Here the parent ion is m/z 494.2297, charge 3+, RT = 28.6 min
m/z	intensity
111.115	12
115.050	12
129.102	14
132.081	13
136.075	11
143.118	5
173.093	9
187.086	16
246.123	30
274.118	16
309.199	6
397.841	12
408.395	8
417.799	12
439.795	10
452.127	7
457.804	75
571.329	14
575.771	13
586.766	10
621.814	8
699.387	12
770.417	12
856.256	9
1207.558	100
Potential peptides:
1) SWGYGC[Carbamidomethyl]AQKNRPG: 99%
Modified residues: carbamidomethylation on C6; Chemical formula: C63H93N21O19S; Error: -0.3 ppm; Cleavages seen: 6 of 12; From protein: Trypsin-2 (PRSS2, P07478); Location: 215-227; Species: Homo sapiens; Neutral mass: 1479.667 Da; Order not shown by the fragments: S1-W2, Y4-C6, K9-R11, P12-G13
Labelled peaks: imm Y (136.075), y2 (173.093), a2 (246.123), b2 (274.118), y5 (571.329), y10²⁺ (575.771), y6 (699.387), y7 (770.417), y11 (1207.558)

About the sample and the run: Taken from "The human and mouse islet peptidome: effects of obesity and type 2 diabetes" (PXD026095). Organisms in this study: Homo sapiens and Mus musculus. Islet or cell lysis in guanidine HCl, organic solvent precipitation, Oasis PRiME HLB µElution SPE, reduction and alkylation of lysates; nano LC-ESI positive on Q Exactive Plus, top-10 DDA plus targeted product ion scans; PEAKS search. Sample preparation did not include digestion with a protease.